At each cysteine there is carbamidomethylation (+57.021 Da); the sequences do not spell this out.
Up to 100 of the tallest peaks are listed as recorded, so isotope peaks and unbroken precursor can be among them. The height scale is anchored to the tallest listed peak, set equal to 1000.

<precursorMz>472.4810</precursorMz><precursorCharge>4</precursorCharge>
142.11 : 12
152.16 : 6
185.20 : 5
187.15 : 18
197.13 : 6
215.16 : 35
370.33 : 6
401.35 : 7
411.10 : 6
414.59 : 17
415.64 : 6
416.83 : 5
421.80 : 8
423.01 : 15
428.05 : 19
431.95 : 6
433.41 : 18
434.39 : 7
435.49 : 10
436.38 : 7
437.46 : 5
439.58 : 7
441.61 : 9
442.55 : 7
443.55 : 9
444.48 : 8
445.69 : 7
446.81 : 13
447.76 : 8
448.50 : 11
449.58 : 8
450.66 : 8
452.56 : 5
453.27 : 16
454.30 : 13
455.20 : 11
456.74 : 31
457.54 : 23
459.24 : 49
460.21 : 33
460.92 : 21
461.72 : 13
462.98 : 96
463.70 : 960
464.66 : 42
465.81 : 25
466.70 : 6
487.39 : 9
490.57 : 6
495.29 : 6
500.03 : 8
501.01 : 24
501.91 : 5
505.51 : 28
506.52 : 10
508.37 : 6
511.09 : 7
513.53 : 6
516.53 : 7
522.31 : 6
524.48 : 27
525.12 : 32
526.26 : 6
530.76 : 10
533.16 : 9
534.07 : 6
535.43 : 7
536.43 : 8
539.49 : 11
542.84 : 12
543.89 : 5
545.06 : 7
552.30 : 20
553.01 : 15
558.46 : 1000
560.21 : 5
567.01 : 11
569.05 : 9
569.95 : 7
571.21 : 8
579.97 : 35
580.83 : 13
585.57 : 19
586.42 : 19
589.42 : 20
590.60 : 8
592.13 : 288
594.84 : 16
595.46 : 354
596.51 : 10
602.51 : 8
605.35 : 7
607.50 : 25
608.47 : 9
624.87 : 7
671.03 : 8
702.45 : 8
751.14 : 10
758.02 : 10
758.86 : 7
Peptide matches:
- LTTACHDNLQQDTNKK 85%
Modifications: only the fixed ones
Formula: C76H127N25O29S
Calculated mass: 1885.8952 Da
Explained intensity: 35%
Bond coverage: 3 of 15
Neutral mass: 1885.895 Da
Residues whose order the peaks leave open: T3-A4, C5-K16
Labelled peaks: 501.01 y12+++; 558.46 y14+++; 592.13 y15+++; 215.16 b2+

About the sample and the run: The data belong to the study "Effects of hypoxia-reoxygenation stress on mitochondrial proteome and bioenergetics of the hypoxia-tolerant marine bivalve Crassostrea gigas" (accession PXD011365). The specimen is from Magallana gigas. Sample conditions: material: gill mitochondria; extract: phosphoprotein-enriched mitochondrial proteins. Proteins were proteolysed with trypsin. Precursors were fragmented using CID. Low-resolution MS/MS; allow 0.5 m/z on fragment masses.